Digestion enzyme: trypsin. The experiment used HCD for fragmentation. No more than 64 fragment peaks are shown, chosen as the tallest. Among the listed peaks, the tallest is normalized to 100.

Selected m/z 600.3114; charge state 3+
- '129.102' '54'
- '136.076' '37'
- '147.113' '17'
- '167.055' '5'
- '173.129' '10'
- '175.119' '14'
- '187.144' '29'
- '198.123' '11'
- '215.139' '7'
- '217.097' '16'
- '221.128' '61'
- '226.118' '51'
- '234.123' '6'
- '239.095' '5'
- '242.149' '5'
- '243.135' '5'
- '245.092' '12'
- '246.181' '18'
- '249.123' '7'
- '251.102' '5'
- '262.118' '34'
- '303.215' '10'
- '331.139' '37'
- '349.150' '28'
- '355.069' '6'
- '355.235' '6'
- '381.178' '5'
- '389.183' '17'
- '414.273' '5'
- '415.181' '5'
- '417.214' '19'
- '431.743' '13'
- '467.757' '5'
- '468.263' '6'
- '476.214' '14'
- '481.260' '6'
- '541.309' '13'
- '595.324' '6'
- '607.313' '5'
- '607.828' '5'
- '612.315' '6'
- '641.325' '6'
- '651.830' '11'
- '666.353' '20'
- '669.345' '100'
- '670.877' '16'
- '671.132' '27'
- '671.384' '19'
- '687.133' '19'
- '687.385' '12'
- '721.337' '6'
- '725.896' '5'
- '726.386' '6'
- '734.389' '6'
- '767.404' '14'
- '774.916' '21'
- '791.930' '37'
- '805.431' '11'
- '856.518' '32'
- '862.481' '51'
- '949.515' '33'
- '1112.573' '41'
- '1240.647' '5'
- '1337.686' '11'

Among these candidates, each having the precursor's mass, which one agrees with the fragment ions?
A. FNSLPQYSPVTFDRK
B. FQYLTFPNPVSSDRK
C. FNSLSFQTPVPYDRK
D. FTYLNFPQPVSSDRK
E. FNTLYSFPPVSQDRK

A
Matched b and y ions by option: 13 for A, 2 for B, 7 for C, 3 for D and 3 for E.

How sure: firm
Peaks accounted for: 147.113: y_1 +K; 303.215: y_2 +R; 666.353: y_5 +TFD; 862.481: y_7 +PV; 431.743: y_7++; 949.515: y_8 +S; 1112.573: y_9 +Y; 1240.647: y_10 +Q; 1337.686: y_11 +P; 669.345: y_11++; 725.896: y_12++ +L; 262.118: b_2 +FN; 349.150: b_3 +S; 129.102: y_1-H2O; 612.315: y_10-NH3++; 245.092: b_2-NH3; 331.139: b_3-H2O; 234.123: a_2; 198.123: int. PQ-CO; 221.128: int. TF-CO; 226.118: int. PQ; 249.123: int. TF; 251.102: int. YS; 389.183: int. PQY; 476.214: int. PQYS; 136.076: Imm-Y